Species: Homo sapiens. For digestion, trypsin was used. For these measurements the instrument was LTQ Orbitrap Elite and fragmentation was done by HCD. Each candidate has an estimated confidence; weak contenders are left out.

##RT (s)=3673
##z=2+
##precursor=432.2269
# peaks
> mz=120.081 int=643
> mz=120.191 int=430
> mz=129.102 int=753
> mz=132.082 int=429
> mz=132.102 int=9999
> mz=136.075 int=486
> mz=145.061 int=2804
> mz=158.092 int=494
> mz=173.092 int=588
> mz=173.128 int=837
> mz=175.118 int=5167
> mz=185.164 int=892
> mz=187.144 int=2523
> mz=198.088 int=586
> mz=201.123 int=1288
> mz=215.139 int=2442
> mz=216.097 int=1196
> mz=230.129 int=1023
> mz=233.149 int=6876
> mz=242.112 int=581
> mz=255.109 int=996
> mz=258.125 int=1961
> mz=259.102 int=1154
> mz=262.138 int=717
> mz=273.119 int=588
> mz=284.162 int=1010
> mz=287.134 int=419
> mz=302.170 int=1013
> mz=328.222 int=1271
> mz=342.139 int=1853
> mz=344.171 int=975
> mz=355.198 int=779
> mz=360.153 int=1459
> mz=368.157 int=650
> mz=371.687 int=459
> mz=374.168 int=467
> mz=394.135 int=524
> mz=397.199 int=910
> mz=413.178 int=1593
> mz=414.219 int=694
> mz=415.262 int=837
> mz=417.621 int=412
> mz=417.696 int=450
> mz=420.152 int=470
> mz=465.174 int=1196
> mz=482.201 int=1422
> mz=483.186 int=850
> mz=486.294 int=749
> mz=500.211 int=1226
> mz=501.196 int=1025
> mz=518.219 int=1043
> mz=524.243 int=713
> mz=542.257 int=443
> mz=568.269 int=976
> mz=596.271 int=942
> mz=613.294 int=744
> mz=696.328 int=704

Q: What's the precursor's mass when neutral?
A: (m/z − 1.00728) × 2 = 862.439 Da.

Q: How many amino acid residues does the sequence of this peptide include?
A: The peptide is 9 residues long.

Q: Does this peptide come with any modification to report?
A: No, none.

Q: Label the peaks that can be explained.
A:
132.102,y1
233.149,y2
145.061,b2
259.102,b3
360.153,b4
518.219,b6
215.139,y2-H2O
328.222,y3-H2O
486.294,y5-H2O
342.139,b4-H2O
413.178,b5-H2O
500.211,b6-H2O
501.196,b6-NH3
613.294,b7-H2O
173.092,TA internal
173.128,SL-CO internal
198.088,NT-H2O internal
201.123,SL internal
216.097,NT internal
255.109,GNT-H2O internal
273.119,GNT internal
284.162,SLT-H2O internal
287.134,NTA internal
302.170,SLT internal
374.168,NTAS internal

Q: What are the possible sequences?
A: SGNTASLTI
Estimated probability: 0.99

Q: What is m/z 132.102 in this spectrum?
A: m/z 132.102 is due to y1, that is, the last residue (I), charge 1+.

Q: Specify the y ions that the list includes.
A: y1 and y2.

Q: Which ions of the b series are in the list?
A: b2, b3, b4 and b6.

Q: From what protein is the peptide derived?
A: Immunoglobulin lambda variable 2-11 (IGLV2-11, P01706), residues 88 to 96; the same sequence is also encoded elsewhere (other genes: 5).